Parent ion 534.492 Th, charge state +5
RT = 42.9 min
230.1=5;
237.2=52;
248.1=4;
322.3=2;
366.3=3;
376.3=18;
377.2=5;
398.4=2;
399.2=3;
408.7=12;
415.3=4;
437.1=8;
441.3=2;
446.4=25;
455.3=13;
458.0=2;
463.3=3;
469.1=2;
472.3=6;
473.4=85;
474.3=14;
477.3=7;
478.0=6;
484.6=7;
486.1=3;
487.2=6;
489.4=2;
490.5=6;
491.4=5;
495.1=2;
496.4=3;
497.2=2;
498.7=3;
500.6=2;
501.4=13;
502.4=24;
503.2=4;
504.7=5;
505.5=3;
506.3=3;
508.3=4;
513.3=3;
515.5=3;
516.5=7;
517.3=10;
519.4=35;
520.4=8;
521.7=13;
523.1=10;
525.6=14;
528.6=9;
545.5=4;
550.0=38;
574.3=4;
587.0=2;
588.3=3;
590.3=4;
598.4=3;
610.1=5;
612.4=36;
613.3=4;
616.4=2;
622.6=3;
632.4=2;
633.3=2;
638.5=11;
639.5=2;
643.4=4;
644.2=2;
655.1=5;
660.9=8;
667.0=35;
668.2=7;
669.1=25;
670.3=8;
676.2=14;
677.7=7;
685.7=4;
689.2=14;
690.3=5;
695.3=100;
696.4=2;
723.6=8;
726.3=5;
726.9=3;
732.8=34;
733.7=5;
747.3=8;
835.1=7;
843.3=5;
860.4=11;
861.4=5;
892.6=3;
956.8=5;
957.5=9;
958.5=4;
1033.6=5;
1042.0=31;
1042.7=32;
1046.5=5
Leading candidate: [+229.1629]-HTDNVIQWLNAM[+15.9949]DEIGLPK[+229.1629] - secure
PTMs: a TMT 6/10/11-plex tag on the N-terminus, oxidation on M12 and a TMT 6/10/11-plex tag on K19
Chemical formula: C113[13C]8H192N28[15N]2O35S
Theoretical neutral mass: 2667.4096 Da
Intensity explained: 35%
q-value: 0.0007
Taxon: Homo sapiens
Observed mass: 2667.424 Da
Order not shown by the fragments: H1-Q7, N10-I15
Peak annotations:
y2++	237.2
y1	376.3
y1 isotope	377.2
y2-H2O or b6++	455.3
y2	473.4
y2 isotope	474.3
b7++	519.4
b8++	612.4
y4	643.4
y10++	667.0
b9++	669.1
y11++	723.6
b16++	1042.0

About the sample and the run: Derived from Homo sapiens. Peptides were generated by digestion with trypsin. Measured on Orbitrap Fusion Lumos (CID). Fragment masses are of low resolution, good to about 0.5 m/z.